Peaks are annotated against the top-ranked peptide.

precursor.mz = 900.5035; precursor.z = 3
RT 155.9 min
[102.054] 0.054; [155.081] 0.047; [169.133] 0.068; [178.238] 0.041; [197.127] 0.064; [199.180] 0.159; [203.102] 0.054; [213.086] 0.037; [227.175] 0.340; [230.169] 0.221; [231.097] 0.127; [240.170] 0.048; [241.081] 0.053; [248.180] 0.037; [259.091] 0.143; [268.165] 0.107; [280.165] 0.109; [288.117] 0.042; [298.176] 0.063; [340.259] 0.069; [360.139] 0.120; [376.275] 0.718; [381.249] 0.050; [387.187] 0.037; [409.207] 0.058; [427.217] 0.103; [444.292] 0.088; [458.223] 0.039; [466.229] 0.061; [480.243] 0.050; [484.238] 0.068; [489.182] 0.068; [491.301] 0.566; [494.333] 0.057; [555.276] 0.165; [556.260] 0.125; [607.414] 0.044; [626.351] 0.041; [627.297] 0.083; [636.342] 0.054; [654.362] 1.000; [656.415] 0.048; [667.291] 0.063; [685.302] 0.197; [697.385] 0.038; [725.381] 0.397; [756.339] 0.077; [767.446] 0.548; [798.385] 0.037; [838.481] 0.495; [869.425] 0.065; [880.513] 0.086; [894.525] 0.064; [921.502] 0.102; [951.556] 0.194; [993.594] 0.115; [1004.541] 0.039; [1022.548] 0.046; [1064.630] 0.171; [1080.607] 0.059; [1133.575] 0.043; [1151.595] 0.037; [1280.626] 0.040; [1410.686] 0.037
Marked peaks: E immonium at 102.054; PG internal at 155.081; PV-CO internal at 169.133; PV internal at 197.127; a2+ at 199.180; TE-CO internal at 203.102; TE-H2O internal at 213.086; b2+ at 227.175; cleaved tag at 230.169; TE internal at 231.097; EE-H2O internal at 241.081; EE internal at 259.091; IPG internal at 268.165; PVT-H2O internal at 280.165; SEA internal at 288.117; PVT internal at 298.176; b3+ at 340.259; TEE internal at 360.139; y1+ at 376.275; LIPG internal at 381.249; GISE internal at 387.187; PVTE internal at 427.217; PGISE internal at 484.238; TEEE internal at 489.182; y2+ at 491.301; b5+ at 494.333; PGISEA internal at 555.276; PVTEE internal at 556.260; b6+ at 607.414; y3+ at 654.362; PVTEEE internal at 685.302; y4+ at 767.446; y5+ at 838.481; b9+ at 894.525; y6+ at 951.556; b10+ at 993.594; b11+ at 1064.630; y7+ at 1080.607
Peptide: ILIPGISEAVAPVTEEELALYDK[TMT6plex]
How sure: 99%
Mods: a TMT 6/10/11-plex tag on K23
Formula: C121[13C]4H204N25[15N]O39
Monoisotopic mass: 2698.4884 Da
Cleavages seen: 14 of 22
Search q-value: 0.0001
From protein: Cytosolic non-specific dipeptidase (CNDP2, A0ABI7X4T6)
Location: 257-279
Protein's organism: Felis catus
Measured neutral mass: 2698.489 Da

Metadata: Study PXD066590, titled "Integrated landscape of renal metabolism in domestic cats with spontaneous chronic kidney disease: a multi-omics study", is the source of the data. In terms of species, the sample is from Felis catus. Sample conditions: material: kidney cortex. Digested with trypsin. Measured on Orbitrap Fusion Lumos.